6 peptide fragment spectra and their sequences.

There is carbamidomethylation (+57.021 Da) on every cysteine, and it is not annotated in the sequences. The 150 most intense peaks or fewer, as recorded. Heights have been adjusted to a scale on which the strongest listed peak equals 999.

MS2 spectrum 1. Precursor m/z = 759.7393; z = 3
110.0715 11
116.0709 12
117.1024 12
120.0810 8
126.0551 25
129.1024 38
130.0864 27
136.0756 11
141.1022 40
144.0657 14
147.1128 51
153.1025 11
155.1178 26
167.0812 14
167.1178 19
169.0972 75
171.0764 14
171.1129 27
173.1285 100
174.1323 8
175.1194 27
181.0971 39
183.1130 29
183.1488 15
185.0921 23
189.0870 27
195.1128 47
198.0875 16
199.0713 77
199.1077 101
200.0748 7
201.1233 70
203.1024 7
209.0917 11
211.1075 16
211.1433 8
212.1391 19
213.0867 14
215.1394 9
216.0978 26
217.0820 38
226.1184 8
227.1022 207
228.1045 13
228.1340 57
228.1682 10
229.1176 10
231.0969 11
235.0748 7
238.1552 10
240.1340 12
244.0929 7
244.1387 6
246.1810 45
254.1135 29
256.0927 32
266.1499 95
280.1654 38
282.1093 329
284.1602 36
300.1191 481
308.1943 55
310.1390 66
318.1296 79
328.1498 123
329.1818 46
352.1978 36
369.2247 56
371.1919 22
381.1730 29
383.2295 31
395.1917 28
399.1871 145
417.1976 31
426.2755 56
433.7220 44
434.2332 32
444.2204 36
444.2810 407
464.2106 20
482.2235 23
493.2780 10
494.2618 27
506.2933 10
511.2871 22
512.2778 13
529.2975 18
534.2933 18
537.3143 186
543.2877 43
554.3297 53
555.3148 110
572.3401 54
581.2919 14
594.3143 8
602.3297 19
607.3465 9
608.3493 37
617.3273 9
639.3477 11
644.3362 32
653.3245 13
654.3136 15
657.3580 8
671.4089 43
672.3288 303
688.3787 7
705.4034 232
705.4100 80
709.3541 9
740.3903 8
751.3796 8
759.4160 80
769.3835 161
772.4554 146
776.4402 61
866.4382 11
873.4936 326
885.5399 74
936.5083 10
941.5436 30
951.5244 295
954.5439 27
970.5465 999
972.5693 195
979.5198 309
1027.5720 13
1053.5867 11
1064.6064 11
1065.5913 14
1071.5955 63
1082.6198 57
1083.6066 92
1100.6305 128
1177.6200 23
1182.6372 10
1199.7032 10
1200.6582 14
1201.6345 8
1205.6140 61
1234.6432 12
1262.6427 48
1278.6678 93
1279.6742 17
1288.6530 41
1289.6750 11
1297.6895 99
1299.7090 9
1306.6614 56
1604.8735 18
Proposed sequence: SRAEVEPPLPETPPAPAPAPPR via the M+1 peak 99%
Modifications: none | Chemical formula: C102H162N28O31 | Monoisotopic mass: 2275.1961 Da | Bonds covered: 16 of 21 | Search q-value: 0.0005 | Precursor neutral mass: 2276.196 Da (M+1 peak)
Annotation: 175.12: y1+, 240.13: int(APA), 244.14: b2+, 266.15: int(PPA), 308.19: int(PPL), 310.14: int(PET-H2O), 328.15: int(PET), 352.20: y3-NH3+, 369.22: y3+, 433.72: b8++, 444.22: b4+, 534.29: int(PPLPE), 537.31: y5+, 543.29: b5+, 608.35: y6+, 644.34: a6+, 654.31: b6-H2O+, 672.33: b6+, 688.38: y7-NH3+, 705.40: y7+, 751.38: b7-H2O+, 769.38: b7+, 776.44: y8+, 866.44: b8+, 873.49: y9+, 951.52: a9+, 970.55: y10+, 979.52: b9+, 1053.59: y11-H2O+, 1071.60: y11+, 1177.62: a11+, 1205.61: b11+, 1278.67: a12+, 1279.67: a12+ iso1, 1288.65: b12-H2O+, 1297.69: y13+, 1306.66: b12+, 1604.87: y16+

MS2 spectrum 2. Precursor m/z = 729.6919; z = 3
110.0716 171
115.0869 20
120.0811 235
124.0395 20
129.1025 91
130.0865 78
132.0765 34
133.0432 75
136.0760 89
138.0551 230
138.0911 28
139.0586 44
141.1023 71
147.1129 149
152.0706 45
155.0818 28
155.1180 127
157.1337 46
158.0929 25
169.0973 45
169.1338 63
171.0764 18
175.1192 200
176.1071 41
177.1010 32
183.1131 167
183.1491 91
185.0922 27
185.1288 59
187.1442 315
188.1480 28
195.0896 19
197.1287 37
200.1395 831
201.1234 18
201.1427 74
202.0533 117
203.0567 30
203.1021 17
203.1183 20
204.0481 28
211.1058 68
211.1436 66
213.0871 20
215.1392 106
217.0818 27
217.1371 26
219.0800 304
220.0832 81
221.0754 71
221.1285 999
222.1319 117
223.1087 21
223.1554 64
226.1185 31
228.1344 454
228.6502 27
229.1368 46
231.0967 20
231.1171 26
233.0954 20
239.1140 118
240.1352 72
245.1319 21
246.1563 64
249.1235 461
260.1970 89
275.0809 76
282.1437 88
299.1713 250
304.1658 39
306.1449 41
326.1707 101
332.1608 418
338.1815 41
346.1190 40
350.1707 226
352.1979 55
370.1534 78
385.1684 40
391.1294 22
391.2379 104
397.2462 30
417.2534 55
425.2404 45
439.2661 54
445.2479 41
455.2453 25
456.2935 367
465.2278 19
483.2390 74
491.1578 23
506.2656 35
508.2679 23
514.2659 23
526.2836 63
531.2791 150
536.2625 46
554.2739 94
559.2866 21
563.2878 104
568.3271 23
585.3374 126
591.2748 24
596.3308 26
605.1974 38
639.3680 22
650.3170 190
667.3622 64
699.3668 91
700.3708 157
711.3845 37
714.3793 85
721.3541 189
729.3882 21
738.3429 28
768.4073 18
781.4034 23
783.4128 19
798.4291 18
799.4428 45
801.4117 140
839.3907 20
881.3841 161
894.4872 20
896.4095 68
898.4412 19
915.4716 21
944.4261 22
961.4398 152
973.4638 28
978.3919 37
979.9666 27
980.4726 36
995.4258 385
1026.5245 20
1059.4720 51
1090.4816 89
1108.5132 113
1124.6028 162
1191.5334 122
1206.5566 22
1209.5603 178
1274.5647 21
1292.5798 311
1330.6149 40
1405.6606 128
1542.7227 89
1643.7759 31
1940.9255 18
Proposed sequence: NLALMTHITTECSEEPIAR via the M+1 peak 99%
Modifications: only the fixed ones | Chemical formula: C91H152N26O32S2 | Monoisotopic mass: 2185.0507 Da | Bonds covered: 15 of 18 | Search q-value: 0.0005 | Precursor neutral mass: 2186.054 Da (M+1 peak)
Annotation: 110.07: imm H, 133.04: imm C(cam), 158.09: y1-NH3+, 175.12: y1+, 200.14: a2+, 201.14: a2+ iso1, 211.11: b2-NH3+, 228.13: b2+, 228.65: y4++, 229.14: b2+ iso1, 246.16: y2+, 282.14: b3-NH3+, 299.17: b3+, 352.20: int(THI), 370.15: int(MTH), 391.13: int(TEC), 439.27: y4-NH3+, 456.29: y4+, 483.24: int(LMTH), 585.34: y5+, 714.38: y6+, 781.40: b7+, 801.41: y7+, 894.49: b8+, 961.44: y8+, 979.97: y17++, 980.47: y17++ iso1, 1090.48: y9+, 1191.53: y10+, 1274.56: y11-H2O+, 1292.58: y11+, 1405.66: y12+, 1542.72: y13+, 1643.78: y14+, 1940.93: b17+

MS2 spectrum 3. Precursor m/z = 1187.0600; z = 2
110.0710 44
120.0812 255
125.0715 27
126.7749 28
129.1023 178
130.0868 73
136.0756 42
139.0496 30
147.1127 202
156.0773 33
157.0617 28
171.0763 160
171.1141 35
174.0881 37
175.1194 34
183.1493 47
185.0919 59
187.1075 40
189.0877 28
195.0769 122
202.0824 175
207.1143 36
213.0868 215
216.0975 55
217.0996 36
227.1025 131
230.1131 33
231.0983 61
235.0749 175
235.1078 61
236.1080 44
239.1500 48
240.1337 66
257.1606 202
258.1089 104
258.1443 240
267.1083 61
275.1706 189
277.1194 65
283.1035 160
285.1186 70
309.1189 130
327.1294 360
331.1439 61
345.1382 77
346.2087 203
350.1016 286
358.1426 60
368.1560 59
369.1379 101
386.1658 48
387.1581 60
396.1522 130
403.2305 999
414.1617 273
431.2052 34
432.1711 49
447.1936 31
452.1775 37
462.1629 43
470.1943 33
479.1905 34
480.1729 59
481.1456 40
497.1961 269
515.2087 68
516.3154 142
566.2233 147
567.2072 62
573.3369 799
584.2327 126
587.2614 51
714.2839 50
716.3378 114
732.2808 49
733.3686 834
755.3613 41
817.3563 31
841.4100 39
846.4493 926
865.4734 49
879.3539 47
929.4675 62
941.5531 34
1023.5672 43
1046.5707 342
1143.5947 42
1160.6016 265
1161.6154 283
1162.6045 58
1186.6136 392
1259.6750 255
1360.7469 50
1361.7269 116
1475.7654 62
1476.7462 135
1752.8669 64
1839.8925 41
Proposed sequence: ETNSTSFEDTVNSILCGLGAQK via the M+2 peak 99%
Modifications: only the fixed ones | Chemical formula: C98H159N27O39S | Monoisotopic mass: 2370.1009 Da | Bonds covered: 16 of 21 | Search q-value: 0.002 | Precursor neutral mass: 2372.105 Da (M+2 peak)
Annotation: 120.08: imm F, 129.10: y1-H2O+, 130.09: y1-NH3+, 147.11: y1+, 171.08: int(ST-H2O), 171.11: int(GL), 174.09: int(NS-CO), 189.09: int(ST), 202.08: int(NS), 207.11: int(SF-CO), 213.09: b2-H2O+, 216.10: int(TN), 217.10: int(SF-H2O), 231.10: b2+, 235.11: int(SF), 257.16: y2-H2O+, 258.14: y2-NH3+, 275.17: y2+, 277.12: int(FE), 327.13: b3-H2O+, 331.14: int(LCG), 345.14: b3+, 346.21: y3+, 403.23: y4+, 414.16: b4-H2O+, 432.17: b4+, 515.21: b5-H2O+, 516.32: y5+, 573.34: y6+, 716.34: y7-NH3+, 733.37: y7+, 846.45: y8+, 1046.57: y10+, 1143.59: y11-NH3+, 1160.60: y11+, 1259.68: y12+, 1360.75: y13+, 1475.77: y14+

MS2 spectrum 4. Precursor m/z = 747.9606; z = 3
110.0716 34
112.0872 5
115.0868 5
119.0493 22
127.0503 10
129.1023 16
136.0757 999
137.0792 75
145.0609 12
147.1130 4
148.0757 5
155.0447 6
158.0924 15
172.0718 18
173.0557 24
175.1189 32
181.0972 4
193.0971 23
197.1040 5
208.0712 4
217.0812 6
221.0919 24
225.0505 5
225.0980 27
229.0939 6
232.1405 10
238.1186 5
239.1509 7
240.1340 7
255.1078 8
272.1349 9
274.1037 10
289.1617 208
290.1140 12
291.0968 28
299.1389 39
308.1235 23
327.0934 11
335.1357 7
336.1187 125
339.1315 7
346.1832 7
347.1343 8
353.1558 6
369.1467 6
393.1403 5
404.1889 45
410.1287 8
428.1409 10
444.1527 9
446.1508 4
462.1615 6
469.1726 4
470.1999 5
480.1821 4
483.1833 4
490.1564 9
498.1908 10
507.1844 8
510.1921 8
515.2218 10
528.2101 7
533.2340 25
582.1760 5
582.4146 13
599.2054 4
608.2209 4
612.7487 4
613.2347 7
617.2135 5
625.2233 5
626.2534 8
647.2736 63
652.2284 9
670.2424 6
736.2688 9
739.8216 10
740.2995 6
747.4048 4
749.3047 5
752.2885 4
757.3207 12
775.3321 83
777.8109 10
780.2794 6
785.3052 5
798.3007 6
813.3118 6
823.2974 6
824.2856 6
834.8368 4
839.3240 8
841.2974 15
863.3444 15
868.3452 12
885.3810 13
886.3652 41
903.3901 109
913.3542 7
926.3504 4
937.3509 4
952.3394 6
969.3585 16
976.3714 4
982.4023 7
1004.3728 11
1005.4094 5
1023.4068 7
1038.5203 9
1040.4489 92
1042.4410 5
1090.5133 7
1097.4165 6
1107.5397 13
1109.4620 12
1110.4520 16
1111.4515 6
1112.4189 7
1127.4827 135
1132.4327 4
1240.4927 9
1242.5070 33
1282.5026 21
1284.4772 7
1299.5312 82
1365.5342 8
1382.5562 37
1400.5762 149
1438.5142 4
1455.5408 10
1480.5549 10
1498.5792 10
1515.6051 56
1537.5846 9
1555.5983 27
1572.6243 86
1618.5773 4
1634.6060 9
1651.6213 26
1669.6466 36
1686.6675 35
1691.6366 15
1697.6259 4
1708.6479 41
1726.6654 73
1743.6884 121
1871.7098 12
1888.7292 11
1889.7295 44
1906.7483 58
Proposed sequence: DGYYGNGDTGDSHQQNEN[Deamidated]GGR 99%
Modifications: deamidation on N18 | Chemical formula: C88H124N30O40 | Monoisotopic mass: 2240.8591 Da | Bonds covered: 19 of 20 | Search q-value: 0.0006 | Precursor neutral mass: 2240.860 Da
Annotation: 110.07: imm H, 112.09: imm R-NH3, 136.08: imm Y, 137.08: imm Y iso1, 145.06: a2+, 155.04: b2-H2O+, 158.09: y1-NH3+, 172.07: int(GN), 173.06: b2+, 175.12: y1+, 193.10: int(GY-CO), 197.10: int(SH-CO), 217.08: int(DT), 221.09: int(GY), 225.10: int(SH), 229.09: int(GNG), 232.14: y2+, 272.13: y3-NH3+, 274.10: int(GDT), 289.16: y3+, 308.12: a3+, 335.14: int(YGN), 336.12: b3+, 353.16: int(SHQ), 404.19: y4+, 515.22: y5-H2O+, 533.23: y5+, 612.75: y11-H2O++, 647.27: y6+, 670.24: b6+, 757.32: y7-H2O+, 775.33: y7+, 777.81: y15-H2O++, 798.30: b15++, 824.29: b8-H2O+, 834.84: y16-H2O++, 863.34: y17-H2O++, 885.38: y8-H2O+, 886.37: y8-NH3+, 903.39: y8+, 1040.45: y9+, 1109.46: y10-H2O+, 1110.45: y10-NH3+, 1111.45: y10-NH3+ iso1, 1127.48: y10+, 1242.51: y11+, 1282.50: y12-NH3+, 1299.53: y12+, 1382.56: y13-H2O+, 1400.58: y13+, 1498.58: y14-NH3+, 1515.61: y14+, 1555.60: y15-NH3+, 1572.62: y15+, 1669.65: y16-NH3+, 1686.67: y16+, 1691.64: b16-H2O+, 1726.67: y17-NH3+, 1743.69: y17+, 1888.73: y18-H2O+, 1889.73: y18-NH3+, 1906.75: y18+

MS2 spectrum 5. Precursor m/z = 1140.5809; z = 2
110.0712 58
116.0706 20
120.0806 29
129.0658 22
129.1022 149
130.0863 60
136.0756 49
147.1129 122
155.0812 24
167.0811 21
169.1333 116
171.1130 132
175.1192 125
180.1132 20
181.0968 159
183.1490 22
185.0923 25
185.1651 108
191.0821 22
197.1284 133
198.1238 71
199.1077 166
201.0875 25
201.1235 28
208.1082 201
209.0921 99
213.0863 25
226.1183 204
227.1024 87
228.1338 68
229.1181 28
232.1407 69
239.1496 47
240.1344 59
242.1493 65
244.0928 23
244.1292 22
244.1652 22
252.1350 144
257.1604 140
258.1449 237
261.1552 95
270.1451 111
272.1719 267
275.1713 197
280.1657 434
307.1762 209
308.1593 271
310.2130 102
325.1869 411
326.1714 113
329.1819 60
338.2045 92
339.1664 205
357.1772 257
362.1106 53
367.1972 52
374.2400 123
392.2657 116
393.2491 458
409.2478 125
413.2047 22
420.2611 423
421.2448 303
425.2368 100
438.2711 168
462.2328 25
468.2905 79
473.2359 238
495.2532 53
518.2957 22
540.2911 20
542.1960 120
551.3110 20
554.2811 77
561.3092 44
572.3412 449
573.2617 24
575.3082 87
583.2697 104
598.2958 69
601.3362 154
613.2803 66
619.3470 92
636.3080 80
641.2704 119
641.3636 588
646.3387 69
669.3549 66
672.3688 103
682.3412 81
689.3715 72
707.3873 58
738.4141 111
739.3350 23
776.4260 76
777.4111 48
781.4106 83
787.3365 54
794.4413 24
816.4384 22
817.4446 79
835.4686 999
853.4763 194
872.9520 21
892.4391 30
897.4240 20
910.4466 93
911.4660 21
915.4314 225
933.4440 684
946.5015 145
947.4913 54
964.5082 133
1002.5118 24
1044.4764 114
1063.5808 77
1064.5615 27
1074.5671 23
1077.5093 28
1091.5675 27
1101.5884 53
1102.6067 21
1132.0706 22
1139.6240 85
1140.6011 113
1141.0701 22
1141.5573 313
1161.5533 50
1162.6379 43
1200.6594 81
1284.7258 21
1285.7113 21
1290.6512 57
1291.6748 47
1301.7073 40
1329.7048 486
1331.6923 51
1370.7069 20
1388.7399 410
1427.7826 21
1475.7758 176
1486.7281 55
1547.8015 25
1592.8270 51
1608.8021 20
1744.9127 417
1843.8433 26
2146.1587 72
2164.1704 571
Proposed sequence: QPVLPTASPEVVEPPS[Phospho]PTVQK 98%
Modifications: phosphorylation on S16 | Chemical formula: C99H163N24O35P | Monoisotopic mass: 2279.1450 Da | Bonds covered: 11 of 20 | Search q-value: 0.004 | Source protein: Src substrate cortactin isoform X1 (LOC118278106, A0A9R0DHL2) | Location: 375-395 | Precursor neutral mass: 2279.147 Da
Annotation: 129.10: y1-H2O+, 130.09: y1-NH3+, 147.11: y1+, 167.08: int(SP-H2O), 169.13: int(PV-CO), 171.11: int(PT-CO), 181.10: int(PT-H2O), 185.09: int(SP), 197.13: int(PV), 198.12: a2+, 199.11: int(PT), 201.12: int(TV), 208.11: b2-H2O+, 209.09: b2-NH3+, 226.12: b2+, 227.10: int(PE), 228.13: int(VQ), 229.12: int(EV), 252.14: int(PTA-H2O), 257.16: y2-H2O+, 258.14: y2-NH3+, 270.15: int(PTA), 275.17: y2+, 307.18: b3-H2O+, 308.16: b3-NH3+, 310.21: int(PVL), 325.19: b3+, 326.17: int(PEV), 329.18: int(TVQ), 357.18: int(PTAS), 362.11: int(PPS[Phospho]), 374.24: y3+, 413.20: int(SPEV), 420.26: b4-H2O+, 421.24: b4-NH3+, 425.24: int(PEVV), 438.27: b4+, 518.30: b5-NH3+, 554.28: int(PEVVE), 572.34: y5+, 583.27: int(PTASPE), 619.35: b6-NH3+, 641.36: y6-H3PO4+, 738.41: y7-H3PO4+, 739.34: y6+, 776.43: b8-H2O+, 777.41: b8-NH3+, 794.44: b8+, 835.47: y8-H3PO4+, 872.95: y17-H3PO4++, 915.43: y8-H2O+, 933.44: y8+, 964.51: y9-H3PO4+, 1044.48: y9-H2O+, 1063.58: y10-H3PO4+, 1101.59: b11-H2O+, 1132.07: precursor-NH3++, 1161.55: y10+, 1162.64: y11-H3PO4+, 1200.66: b12-H2O+, 1329.70: b13-H2O+, 1388.74: y13-H3PO4+, 1475.78: y14-H3PO4+, 1486.73: y13+, 1744.91: y17-H3PO4+

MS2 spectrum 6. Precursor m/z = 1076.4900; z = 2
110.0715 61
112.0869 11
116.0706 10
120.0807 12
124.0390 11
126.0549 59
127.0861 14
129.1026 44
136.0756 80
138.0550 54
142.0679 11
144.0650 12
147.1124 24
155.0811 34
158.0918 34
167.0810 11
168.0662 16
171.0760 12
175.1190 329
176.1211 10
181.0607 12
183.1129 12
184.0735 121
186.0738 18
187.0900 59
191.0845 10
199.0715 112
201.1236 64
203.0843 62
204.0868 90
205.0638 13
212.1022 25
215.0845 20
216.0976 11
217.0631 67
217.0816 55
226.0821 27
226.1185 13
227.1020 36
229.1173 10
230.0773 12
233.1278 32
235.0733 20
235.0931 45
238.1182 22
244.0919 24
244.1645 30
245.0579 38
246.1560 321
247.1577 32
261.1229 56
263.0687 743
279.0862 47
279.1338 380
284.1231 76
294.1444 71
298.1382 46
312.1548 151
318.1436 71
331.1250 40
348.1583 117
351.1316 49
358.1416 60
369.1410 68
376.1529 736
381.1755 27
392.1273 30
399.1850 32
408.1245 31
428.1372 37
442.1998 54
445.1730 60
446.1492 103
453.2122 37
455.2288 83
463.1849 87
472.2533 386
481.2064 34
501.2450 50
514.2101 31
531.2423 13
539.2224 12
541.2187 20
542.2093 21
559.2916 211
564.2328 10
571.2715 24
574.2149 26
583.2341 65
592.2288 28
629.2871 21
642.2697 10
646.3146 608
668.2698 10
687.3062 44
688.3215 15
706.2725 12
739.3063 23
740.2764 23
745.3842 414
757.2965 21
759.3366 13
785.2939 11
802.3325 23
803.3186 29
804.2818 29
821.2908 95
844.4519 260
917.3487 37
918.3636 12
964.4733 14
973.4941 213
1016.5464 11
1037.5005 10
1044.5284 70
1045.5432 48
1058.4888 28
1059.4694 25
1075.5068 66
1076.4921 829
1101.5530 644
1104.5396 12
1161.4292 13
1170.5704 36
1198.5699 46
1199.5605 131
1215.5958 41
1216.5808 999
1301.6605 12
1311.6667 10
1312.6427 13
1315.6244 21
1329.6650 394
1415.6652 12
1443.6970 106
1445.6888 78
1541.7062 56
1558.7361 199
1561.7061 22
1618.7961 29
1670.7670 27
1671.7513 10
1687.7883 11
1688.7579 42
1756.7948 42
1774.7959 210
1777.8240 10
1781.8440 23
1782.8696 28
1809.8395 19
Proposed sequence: M[Oxidation]DISENDIN[Deamidated]GAEVVSSPEAR via the M+2 peak 90%
Modifications: oxidation on M1 and deamidation on N9 | Chemical formula: C86H140N24O38S | Monoisotopic mass: 2148.9481 Da | Bonds covered: 16 of 19 | Precursor neutral mass: 2150.965 Da (M+2 peak)
Annotation: 112.09: imm R-NH3, 158.09: y1-NH3+, 175.12: y1+, 176.12: y1+ iso1, 183.11: int(IS-H2O), 199.07: b2-CH4SO+, 201.12: int(IS), 216.10: int(EN-CO), 217.08: int(SE), 226.08: int(EN-H2O), 227.10: int(PE), 229.12: int(DI), 230.08: int(ND), 235.07: a2+, 244.09: int(EN), 245.06: b2-H2O+, 246.16: y2+, 247.16: y2+ iso1, 263.07: b2+, 298.14: int(PEA), 312.15: b3-CH4SO+, 331.13: int(SEN), 348.16: a3+, 358.14: b3-H2O+, 376.15: b3+, 399.19: b4-CH4SO+, 445.17: b4-H2O+, 446.15: int(SEND), 455.23: y4-NH3+, 463.18: b4+, 472.25: y4+, 564.23: a5+, 574.21: b5-H2O+, 592.23: b5+, 629.29: y6-NH3+, 642.27: b6-CH4SO+, 646.31: y6+, 706.27: b6+, 745.38: y7+, 757.30: b7-CH4SO+, 821.29: b7+, 844.45: y8+, 917.35: b8-NH3+, 973.49: y9+, 1044.53: y10+, 1101.55: y11+, 1198.57: y12-H2O+, 1199.56: y12-NH3+, 1216.58: y12+, 1312.64: y13-NH3+, 1329.67: y13+, 1541.71: y15-NH3+, 1558.74: y15+, 1687.79: y16+, 1756.79: y17-H2O+, 1774.80: y17+

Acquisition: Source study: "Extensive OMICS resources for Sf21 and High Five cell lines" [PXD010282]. Species listed for the study: Spodoptera frugiperda and Trichoplusia ni. The sample was digested using trypsin. Fragment peaks have been charge-reduced to 1+ wherever their charge could be determined.